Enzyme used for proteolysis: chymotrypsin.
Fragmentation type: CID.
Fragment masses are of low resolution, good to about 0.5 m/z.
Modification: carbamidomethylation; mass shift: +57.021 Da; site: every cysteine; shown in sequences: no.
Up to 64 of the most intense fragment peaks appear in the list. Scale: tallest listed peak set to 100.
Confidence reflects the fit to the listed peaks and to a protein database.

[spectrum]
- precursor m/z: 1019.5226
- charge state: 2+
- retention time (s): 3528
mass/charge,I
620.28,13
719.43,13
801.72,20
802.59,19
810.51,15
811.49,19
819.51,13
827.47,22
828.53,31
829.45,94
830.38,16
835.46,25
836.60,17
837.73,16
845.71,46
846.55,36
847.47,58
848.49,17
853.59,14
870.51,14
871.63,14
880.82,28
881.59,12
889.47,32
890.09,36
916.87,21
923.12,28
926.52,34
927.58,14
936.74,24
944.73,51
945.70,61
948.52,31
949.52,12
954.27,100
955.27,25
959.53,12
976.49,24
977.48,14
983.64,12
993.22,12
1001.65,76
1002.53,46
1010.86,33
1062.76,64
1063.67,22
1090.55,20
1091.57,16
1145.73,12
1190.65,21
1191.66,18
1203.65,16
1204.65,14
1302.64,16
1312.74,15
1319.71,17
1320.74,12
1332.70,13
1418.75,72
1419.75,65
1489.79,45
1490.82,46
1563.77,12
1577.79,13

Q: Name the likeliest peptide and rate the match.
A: FLSKTEELNKEVASNSEL - 0.99

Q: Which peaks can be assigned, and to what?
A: {"y6": 620.28, "y7": 719.43, "y9": 976.49, "y10": 1090.55, "y11": 1203.65, "y12": 1332.70, "b7": 835.46, "b8": 948.52, "b10": 1190.65, "b11": 1319.71, "b12": 1418.75, "b13": 1489.79, "b11-NH3": 1302.64, "y16^2+ or b16^2+": 889.47, "parent-H2O^2+": 1010.86, "b7 13C": 836.60, "b8 13C": 949.52, "y9 13C": 977.48, "y10 13C": 1091.57, "b10 13C": 1191.66, "y11 13C": 1204.65, "b11 13C": 1320.74, "b12 13C": 1419.75, "b13 13C": 1490.82}

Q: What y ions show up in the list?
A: y6, y7, y9, y10, y11 and y12.

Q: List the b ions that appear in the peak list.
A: b7, b8, b10, b11, b12 and b13.